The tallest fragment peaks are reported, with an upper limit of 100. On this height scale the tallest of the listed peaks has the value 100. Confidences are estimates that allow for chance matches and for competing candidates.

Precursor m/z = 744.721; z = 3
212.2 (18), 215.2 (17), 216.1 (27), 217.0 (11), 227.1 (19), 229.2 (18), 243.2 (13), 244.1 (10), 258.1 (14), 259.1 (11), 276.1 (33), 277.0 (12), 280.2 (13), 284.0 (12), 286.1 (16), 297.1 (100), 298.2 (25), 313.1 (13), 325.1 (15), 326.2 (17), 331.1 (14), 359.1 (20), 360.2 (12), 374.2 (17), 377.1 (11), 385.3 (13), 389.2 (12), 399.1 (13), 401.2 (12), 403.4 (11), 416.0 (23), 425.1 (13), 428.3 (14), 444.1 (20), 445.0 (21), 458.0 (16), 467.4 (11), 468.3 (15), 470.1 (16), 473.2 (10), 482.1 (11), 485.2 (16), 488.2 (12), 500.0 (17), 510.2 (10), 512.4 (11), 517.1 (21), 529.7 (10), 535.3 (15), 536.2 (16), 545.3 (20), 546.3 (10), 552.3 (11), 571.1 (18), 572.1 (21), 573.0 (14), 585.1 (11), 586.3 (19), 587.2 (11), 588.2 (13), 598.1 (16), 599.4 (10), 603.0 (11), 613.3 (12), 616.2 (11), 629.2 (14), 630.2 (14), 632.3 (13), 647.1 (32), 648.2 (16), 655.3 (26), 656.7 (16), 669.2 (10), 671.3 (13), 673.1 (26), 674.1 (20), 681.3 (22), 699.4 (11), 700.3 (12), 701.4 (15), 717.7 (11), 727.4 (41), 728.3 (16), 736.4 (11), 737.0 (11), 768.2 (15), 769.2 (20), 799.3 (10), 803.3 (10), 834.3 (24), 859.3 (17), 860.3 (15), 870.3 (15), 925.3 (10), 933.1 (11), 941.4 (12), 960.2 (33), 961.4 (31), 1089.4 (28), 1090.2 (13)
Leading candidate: (-17.03)-QGQFQTLSTGLQTLVEEIEK
Chance of being right: 98%
Modifications: cyclisation to pyroglutamate on the N-terminus
Chemical formula: C98H158N24O35
Explained intensity: 19%
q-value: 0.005
Protein's organism: Bacillus subtilis
Precursor neutral mass: 2231.141 Da
Stretches of unproven order: Q1-Q3, L7-Q12, L14-V15, E19-K20
Ions assigned: y2 = 276.1; b3 = 297.1; y3 = 389.2; b4 = 444.1; b5 = 572.1; y5 = 647.1; y5 isotope = 648.2; b6 = 673.1; y7 = 859.3; y8 = 960.2

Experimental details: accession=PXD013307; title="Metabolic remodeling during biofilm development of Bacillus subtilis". Source species: Bacillus subtilis subsp. subtilis NCIB 3610 = ATCC 6051 = DSM 10. Experimental condition: strain: NCIB 3610; material: pellicle biofilm cells; time: 32 h. Peptides were generated by digestion with trypsin. The spectra were recorded with HCD fragmentation. Expect fragment mass errors of up to 0.5 m/z.